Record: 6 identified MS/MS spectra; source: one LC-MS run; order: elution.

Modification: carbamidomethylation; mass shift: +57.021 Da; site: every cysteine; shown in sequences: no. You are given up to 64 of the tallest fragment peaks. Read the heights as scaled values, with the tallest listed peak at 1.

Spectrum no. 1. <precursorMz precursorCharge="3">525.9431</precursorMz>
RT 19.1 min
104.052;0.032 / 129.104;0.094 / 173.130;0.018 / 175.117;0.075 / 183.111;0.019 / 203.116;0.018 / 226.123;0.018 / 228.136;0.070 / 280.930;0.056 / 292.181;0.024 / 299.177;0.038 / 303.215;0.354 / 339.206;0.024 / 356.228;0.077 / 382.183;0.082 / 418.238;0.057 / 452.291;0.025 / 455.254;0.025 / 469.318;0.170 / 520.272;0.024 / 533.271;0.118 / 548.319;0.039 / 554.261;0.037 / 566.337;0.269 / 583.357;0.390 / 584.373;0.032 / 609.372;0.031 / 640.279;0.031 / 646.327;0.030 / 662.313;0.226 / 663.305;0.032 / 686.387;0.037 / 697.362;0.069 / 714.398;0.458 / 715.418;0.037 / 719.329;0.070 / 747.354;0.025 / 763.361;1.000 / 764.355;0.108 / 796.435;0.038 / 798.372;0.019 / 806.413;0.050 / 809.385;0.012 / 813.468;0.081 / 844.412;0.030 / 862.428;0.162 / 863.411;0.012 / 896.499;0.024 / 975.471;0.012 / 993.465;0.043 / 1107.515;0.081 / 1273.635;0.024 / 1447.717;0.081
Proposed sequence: KGVAINMVTEDDKR (prob. 0.99)
Explained peaks:
104.052;0.032 "Imm-M" / 129.104;0.094 "?" / 173.130;0.018 "?" / 175.117;0.075 "y1" / 183.111;0.019 "?" / 203.116;0.018 "?" / 226.123;0.018 "?" / 228.136;0.070 "IN internal" / 280.930;0.056 "?" / 292.181;0.024 "b6^2+" / 299.177;0.038 "?" / 303.215;0.354 "y2" / 339.206;0.024 "b4-NH3" / 356.228;0.077 "b4" / 382.183;0.082 "y6^2+" / 418.238;0.057 "y3" / 452.291;0.025 "b5-NH3" / 455.254;0.025 "?" / 469.318;0.170 "b5" / 520.272;0.024 "p-NH3^3+" / 533.271;0.118 "y4" / 548.319;0.039 "?" / 554.261;0.037 "y9^2+" / 566.337;0.269 "b6-NH3" / 583.357;0.390 "b6" / 584.373;0.032 "?" / 609.372;0.031 "?" / 640.279;0.031 "?" / 646.327;0.030 "y11^2+" / 662.313;0.226 "y5" / 663.305;0.032 "?" / 686.387;0.037 "?" / 697.362;0.069 "b7-NH3" / 714.398;0.458 "b7" / 715.418;0.037 "?" / 719.329;0.070 "?" / 747.354;0.025 "?" / 763.361;1.000 "y6" / 764.355;0.108 "?" / 796.435;0.038 "b8-NH3" / 798.372;0.019 "?" / 806.413;0.050 "?" / 809.385;0.012 "?" / 813.468;0.081 "b8" / 844.412;0.030 "y7-H2O" / 862.428;0.162 "y7" / 863.411;0.012 "?" / 896.499;0.024 "b9-H2O" / 975.471;0.012 "y8-H2O" / 993.465;0.043 "y8" / 1107.515;0.081 "y9" / 1273.635;0.024 "y11-H2O" / 1447.717;0.081 "y13"

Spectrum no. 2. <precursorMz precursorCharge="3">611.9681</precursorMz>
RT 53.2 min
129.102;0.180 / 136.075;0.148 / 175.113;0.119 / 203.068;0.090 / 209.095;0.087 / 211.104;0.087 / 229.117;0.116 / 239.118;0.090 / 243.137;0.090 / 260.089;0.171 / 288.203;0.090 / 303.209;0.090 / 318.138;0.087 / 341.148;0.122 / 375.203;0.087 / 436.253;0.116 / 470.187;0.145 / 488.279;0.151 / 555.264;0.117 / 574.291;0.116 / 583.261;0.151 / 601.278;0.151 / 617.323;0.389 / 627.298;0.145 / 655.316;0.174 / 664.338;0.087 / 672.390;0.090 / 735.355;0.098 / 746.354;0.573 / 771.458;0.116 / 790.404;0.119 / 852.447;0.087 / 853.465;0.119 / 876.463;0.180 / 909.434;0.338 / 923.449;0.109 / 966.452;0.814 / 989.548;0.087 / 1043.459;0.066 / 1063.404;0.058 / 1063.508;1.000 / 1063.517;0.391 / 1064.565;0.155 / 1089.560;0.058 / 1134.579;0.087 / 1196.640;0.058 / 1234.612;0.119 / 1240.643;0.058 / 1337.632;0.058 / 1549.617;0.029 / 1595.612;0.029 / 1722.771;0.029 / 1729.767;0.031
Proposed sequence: EVSDGIVAPGYEEEALR (prob. 0.99)
Explained peaks:
129.102;0.180 "?" / 136.075;0.148 "Imm-Y" / 175.113;0.119 "?" / 203.068;0.090 "?" / 209.095;0.087 "?" / 211.104;0.087 "b2-H2O" / 229.117;0.116 "b2" / 239.118;0.090 "?" / 243.137;0.090 "?" / 260.089;0.171 "SDG internal" / 288.203;0.090 "y2" / 303.209;0.090 "?" / 318.138;0.087 "?" / 341.148;0.122 "?" / 375.203;0.087 "?" / 436.253;0.116 "?" / 470.187;0.145 "b5-H2O" / 488.279;0.151 "y4" / 555.264;0.117 "?" / 574.291;0.116 "?" / 583.261;0.151 "b6-H2O" / 601.278;0.151 "b6" / 617.323;0.389 "y5" / 627.298;0.145 "?" / 655.316;0.174 "?" / 664.338;0.087 "?" / 672.390;0.090 "?" / 735.355;0.098 "?" / 746.354;0.573 "y6" / 771.458;0.116 "?" / 790.404;0.119 "?" / 852.447;0.087 "?" / 853.465;0.119 "?" / 876.463;0.180 "?" / 909.434;0.338 "y7" / 923.449;0.109 "?" / 966.452;0.814 "y8" / 989.548;0.087 "?" / 1043.459;0.066 "?" / 1063.404;0.058 "?" / 1063.508;1.000 "y9" / 1063.517;0.391 "?" / 1064.565;0.155 "?" / 1089.560;0.058 "?" / 1134.579;0.087 "?" / 1196.640;0.058 "?" / 1234.612;0.119 "?" / 1240.643;0.058 "?" / 1337.632;0.058 "?" / 1549.617;0.029 "?" / 1595.612;0.029 "?" / 1722.771;0.029 "?" / 1729.767;0.031 "?"

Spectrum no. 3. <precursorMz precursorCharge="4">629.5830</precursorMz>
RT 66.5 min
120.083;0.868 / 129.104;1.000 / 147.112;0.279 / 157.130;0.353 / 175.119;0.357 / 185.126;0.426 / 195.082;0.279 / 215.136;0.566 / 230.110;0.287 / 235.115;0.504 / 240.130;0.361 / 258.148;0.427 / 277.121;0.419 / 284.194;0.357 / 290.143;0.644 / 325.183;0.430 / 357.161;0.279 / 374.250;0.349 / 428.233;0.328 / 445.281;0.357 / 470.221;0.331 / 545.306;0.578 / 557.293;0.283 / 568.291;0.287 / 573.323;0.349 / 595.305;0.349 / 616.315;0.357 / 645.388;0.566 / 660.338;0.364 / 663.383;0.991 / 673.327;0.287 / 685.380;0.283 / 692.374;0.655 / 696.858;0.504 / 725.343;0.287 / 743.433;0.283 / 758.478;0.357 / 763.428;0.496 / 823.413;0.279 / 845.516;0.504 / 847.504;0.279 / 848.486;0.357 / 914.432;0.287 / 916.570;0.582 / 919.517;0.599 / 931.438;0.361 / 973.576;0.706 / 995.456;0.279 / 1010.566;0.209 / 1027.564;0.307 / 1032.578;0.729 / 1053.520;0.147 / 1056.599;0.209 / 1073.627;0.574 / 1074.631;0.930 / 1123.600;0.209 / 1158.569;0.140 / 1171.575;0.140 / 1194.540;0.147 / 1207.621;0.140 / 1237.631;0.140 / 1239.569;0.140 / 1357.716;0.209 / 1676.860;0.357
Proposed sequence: KMNELGEEVKPHFEAIFAAVQK (prob. 0.90)
Explained peaks:
120.083;0.868 "Imm-F" / 129.104;1.000 "?" / 147.112;0.279 "y1" / 157.130;0.353 "?" / 175.119;0.357 "?" / 185.126;0.426 "?" / 195.082;0.279 "?" / 215.136;0.566 "?" / 230.110;0.287 "?" / 235.115;0.504 "?" / 240.130;0.361 "?" / 258.148;0.427 "y2-NH3" / 277.121;0.419 "?" / 284.194;0.357 "?" / 290.143;0.644 "?" / 325.183;0.430 "?" / 357.161;0.279 "b3-NH3" / 374.250;0.349 "?" / 428.233;0.328 "?" / 445.281;0.357 "y4" / 470.221;0.331 "?" / 545.306;0.578 "?" / 557.293;0.283 "?" / 568.291;0.287 "?" / 573.323;0.349 "?" / 595.305;0.349 "?" / 616.315;0.357 "b5" / 645.388;0.566 "?" / 660.338;0.364 "?" / 663.383;0.991 "y6" / 673.327;0.287 "b6" / 685.380;0.283 "?" / 692.374;0.655 "?" / 696.858;0.504 "b12^2+" / 725.343;0.287 "?" / 743.433;0.283 "?" / 758.478;0.357 "?" / 763.428;0.496 "?" / 823.413;0.279 "?" / 845.516;0.504 "?" / 847.504;0.279 "y8" / 848.486;0.357 "?" / 914.432;0.287 "?" / 916.570;0.582 "?" / 919.517;0.599 "?" / 931.438;0.361 "?" / 973.576;0.706 "?" / 995.456;0.279 "?" / 1010.566;0.209 "?" / 1027.564;0.307 "?" / 1032.578;0.729 "?" / 1053.520;0.147 "?" / 1056.599;0.209 "?" / 1073.627;0.574 "?" / 1074.631;0.930 "?" / 1123.600;0.209 "y10" / 1158.569;0.140 "b10" / 1171.575;0.140 "?" / 1194.540;0.147 "?" / 1207.621;0.140 "?" / 1237.631;0.140 "b11-H2O" / 1239.569;0.140 "?" / 1357.716;0.209 "y12" / 1676.860;0.357 "?"

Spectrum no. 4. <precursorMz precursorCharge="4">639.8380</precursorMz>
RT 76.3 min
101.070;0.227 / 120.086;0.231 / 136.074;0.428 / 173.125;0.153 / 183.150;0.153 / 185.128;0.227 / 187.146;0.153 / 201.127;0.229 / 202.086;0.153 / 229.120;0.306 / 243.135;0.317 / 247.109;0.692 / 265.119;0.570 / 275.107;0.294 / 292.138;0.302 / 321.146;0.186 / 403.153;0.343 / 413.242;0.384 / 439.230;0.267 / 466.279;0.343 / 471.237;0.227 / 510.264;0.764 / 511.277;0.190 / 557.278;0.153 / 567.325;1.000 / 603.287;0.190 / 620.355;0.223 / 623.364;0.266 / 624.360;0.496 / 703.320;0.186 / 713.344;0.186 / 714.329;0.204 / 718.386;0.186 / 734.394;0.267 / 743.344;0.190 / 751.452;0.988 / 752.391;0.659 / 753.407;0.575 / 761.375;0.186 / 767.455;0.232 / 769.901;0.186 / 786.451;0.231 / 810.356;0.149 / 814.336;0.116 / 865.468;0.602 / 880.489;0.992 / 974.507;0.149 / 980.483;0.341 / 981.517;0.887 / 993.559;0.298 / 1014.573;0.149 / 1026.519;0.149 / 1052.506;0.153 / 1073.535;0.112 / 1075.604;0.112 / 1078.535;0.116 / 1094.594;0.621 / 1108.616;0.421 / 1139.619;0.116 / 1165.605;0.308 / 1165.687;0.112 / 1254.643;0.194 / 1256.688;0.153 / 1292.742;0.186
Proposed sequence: EYQELM[+15.9949]NVKLALDIEIATYRK (prob. 0.90)
Explained peaks:
101.070;0.227 "Imm-Q" / 120.086;0.231 "?" / 136.074;0.428 "Imm-Y" / 173.125;0.153 "?" / 183.150;0.153 "?" / 185.128;0.227 "?" / 187.146;0.153 "?" / 201.127;0.229 "?" / 202.086;0.153 "?" / 229.120;0.306 "?" / 243.135;0.317 "?" / 247.109;0.692 "?" / 265.119;0.570 "a2" / 275.107;0.294 "b2-H2O" / 292.138;0.302 "?" / 321.146;0.186 "?" / 403.153;0.343 "?" / 413.242;0.384 "LALD internal" / 439.230;0.267 "?" / 466.279;0.343 "y3" / 471.237;0.227 "?" / 510.264;0.764 "?" / 511.277;0.190 "?" / 557.278;0.153 "?" / 567.325;1.000 "y4" / 603.287;0.190 "?" / 620.355;0.223 "y5-H2O" / 623.364;0.266 "?" / 624.360;0.496 "?" / 703.320;0.186 "?" / 713.344;0.186 "?" / 714.329;0.204 "?" / 718.386;0.186 "?" / 734.394;0.267 "?" / 743.344;0.190 "?" / 751.452;0.988 "y6" / 752.391;0.659 "?" / 753.407;0.575 "?" / 761.375;0.186 "?" / 767.455;0.232 "y13^2+" / 769.901;0.186 "?" / 786.451;0.231 "?" / 810.356;0.149 "?" / 814.336;0.116 "?" / 865.468;0.602 "?" / 880.489;0.992 "y7" / 974.507;0.149 "?" / 980.483;0.341 "?" / 981.517;0.887 "?" / 993.559;0.298 "y8" / 1014.573;0.149 "?" / 1026.519;0.149 "?" / 1052.506;0.153 "?" / 1073.535;0.112 "?" / 1075.604;0.112 "?" / 1078.535;0.116 "?" / 1094.594;0.621 "?" / 1108.616;0.421 "y9" / 1139.619;0.116 "?" / 1165.605;0.308 "?" / 1165.687;0.112 "?" / 1254.643;0.194 "?" / 1256.688;0.153 "?" / 1292.742;0.186 "y11"

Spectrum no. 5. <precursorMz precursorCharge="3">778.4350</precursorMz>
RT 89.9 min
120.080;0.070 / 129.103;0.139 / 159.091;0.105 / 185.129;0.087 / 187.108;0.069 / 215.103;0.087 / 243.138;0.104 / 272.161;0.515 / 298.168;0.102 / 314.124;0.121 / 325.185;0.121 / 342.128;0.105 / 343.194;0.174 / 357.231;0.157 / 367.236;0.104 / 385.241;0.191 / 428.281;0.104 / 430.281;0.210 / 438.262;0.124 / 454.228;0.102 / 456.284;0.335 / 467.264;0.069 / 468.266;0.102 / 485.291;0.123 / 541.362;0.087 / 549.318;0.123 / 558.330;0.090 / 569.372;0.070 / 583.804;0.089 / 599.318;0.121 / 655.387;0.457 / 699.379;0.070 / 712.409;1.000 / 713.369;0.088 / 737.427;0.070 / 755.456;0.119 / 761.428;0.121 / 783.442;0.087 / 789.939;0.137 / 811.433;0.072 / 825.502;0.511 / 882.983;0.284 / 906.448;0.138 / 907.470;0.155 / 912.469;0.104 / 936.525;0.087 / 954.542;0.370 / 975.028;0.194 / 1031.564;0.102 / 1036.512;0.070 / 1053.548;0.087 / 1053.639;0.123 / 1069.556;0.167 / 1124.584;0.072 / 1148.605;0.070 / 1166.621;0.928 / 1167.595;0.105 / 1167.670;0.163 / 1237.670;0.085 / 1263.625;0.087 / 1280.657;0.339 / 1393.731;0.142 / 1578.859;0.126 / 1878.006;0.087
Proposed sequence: SAIIALWGKLNPDELGPQALAR (prob. 0.99)
Explained peaks:
120.080;0.070 "?" / 129.103;0.139 "?" / 159.091;0.105 "Imm-W" / 185.129;0.087 "AI internal" / 187.108;0.069 "?" / 215.103;0.087 "?" / 243.138;0.104 "?" / 272.161;0.515 "b3" / 298.168;0.102 "?" / 314.124;0.121 "?" / 325.185;0.121 "LNP internal" / 342.128;0.105 "PDE internal" / 343.194;0.174 "?" / 357.231;0.157 "?" / 367.236;0.104 "b4-H2O" / 385.241;0.191 "b4" / 428.281;0.104 "?" / 430.281;0.210 "y4" / 438.262;0.124 "?" / 454.228;0.102 "?" / 456.284;0.335 "b5" / 467.264;0.069 "?" / 468.266;0.102 "?" / 485.291;0.123 "?" / 541.362;0.087 "?" / 549.318;0.123 "?" / 558.330;0.090 "y5" / 569.372;0.070 "b6" / 583.804;0.089 "y11^2+" / 599.318;0.121 "?" / 655.387;0.457 "y6" / 699.379;0.070 "?" / 712.409;1.000 "y7" / 713.369;0.088 "?" / 737.427;0.070 "b7-H2O" / 755.456;0.119 "b7" / 761.428;0.121 "y14^2+" / 783.442;0.087 "?" / 789.939;0.137 "y15^2+" / 811.433;0.072 "?" / 825.502;0.511 "y8" / 882.983;0.284 "y16^2+" / 906.448;0.138 "?" / 907.470;0.155 "?" / 912.469;0.104 "?" / 936.525;0.087 "y9-H2O" / 954.542;0.370 "y9" / 975.028;0.194 "y18^2+" / 1031.564;0.102 "y19^2+" / 1036.512;0.070 "?" / 1053.548;0.087 "?" / 1053.639;0.123 "b10" / 1069.556;0.167 "y10" / 1124.584;0.072 "?" / 1148.605;0.070 "y11-H2O" / 1166.621;0.928 "y11" / 1167.595;0.105 "?" / 1167.670;0.163 "b11" / 1237.670;0.085 "?" / 1263.625;0.087 "y12-NH3" / 1280.657;0.339 "y12" / 1393.731;0.142 "y13" / 1578.859;0.126 "y15" / 1878.006;0.087 "y17"

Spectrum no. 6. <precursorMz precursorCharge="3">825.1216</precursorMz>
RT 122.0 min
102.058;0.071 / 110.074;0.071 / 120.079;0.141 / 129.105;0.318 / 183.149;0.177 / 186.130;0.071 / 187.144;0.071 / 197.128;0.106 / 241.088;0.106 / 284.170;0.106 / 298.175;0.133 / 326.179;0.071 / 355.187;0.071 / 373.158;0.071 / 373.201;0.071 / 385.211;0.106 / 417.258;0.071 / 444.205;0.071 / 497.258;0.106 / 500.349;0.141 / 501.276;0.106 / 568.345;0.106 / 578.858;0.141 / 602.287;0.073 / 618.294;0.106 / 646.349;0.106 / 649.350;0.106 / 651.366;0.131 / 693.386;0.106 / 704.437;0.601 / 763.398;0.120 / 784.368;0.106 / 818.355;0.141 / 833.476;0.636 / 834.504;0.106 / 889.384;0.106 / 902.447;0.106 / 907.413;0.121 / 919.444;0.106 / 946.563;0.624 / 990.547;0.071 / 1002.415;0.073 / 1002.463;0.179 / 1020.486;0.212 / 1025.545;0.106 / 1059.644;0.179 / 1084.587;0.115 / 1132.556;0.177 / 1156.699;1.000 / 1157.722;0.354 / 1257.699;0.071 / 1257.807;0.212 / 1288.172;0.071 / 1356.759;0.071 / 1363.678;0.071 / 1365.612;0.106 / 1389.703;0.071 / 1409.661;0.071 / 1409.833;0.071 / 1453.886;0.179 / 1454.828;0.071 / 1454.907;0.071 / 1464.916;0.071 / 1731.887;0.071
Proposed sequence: AELATEEYIPVTPILEGFVILR (prob. 0.90)
Explained peaks:
102.058;0.071 "?" / 110.074;0.071 "?" / 120.079;0.141 "Imm-F" / 129.105;0.318 "?" / 183.149;0.177 "?" / 186.130;0.071 "?" / 187.144;0.071 "?" / 197.128;0.106 "PV internal" / 241.088;0.106 "?" / 284.170;0.106 "?" / 298.175;0.133 "PVT internal" / 326.179;0.071 "?" / 355.187;0.071 "?" / 373.158;0.071 "?" / 373.201;0.071 "?" / 385.211;0.106 "b4" / 417.258;0.071 "?" / 444.205;0.071 "?" / 497.258;0.106 "?" / 500.349;0.141 "y4" / 501.276;0.106 "?" / 568.345;0.106 "?" / 578.858;0.141 "y10^2+" / 602.287;0.073 "?" / 618.294;0.106 "?" / 646.349;0.106 "?" / 649.350;0.106 "?" / 651.366;0.131 "?" / 693.386;0.106 "?" / 704.437;0.601 "y6" / 763.398;0.120 "?" / 784.368;0.106 "?" / 818.355;0.141 "?" / 833.476;0.636 "y7" / 834.504;0.106 "?" / 889.384;0.106 "b8-H2O" / 902.447;0.106 "?" / 907.413;0.121 "b8" / 919.444;0.106 "?" / 946.563;0.624 "y8" / 990.547;0.071 "?" / 1002.415;0.073 "?" / 1002.463;0.179 "b9-H2O" / 1020.486;0.212 "b9" / 1025.545;0.106 "?" / 1059.644;0.179 "y9" / 1084.587;0.115 "?" / 1132.556;0.177 "?" / 1156.699;1.000 "y10" / 1157.722;0.354 "?" / 1257.699;0.071 "?" / 1257.807;0.212 "?" / 1288.172;0.071 "?" / 1356.759;0.071 "?" / 1363.678;0.071 "?" / 1365.612;0.106 "?" / 1389.703;0.071 "?" / 1409.661;0.071 "?" / 1409.833;0.071 "?" / 1453.886;0.179 "y13" / 1454.828;0.071 "?" / 1454.907;0.071 "?" / 1464.916;0.071 "?" / 1731.887;0.071 "?"

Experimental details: Sample origin: Cyprinus carpio. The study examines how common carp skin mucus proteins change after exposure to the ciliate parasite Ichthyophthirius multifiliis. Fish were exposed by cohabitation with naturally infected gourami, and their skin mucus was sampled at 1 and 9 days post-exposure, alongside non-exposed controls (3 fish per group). Sample details: material: skin mucus; treatment: Ichthyophthirius multifiliis exposure by cohabitation; time: 1 day post-exposure; group: exposed 1 day. Digestion of the proteins employed trypsin. Instrument = TripleTOF 5600.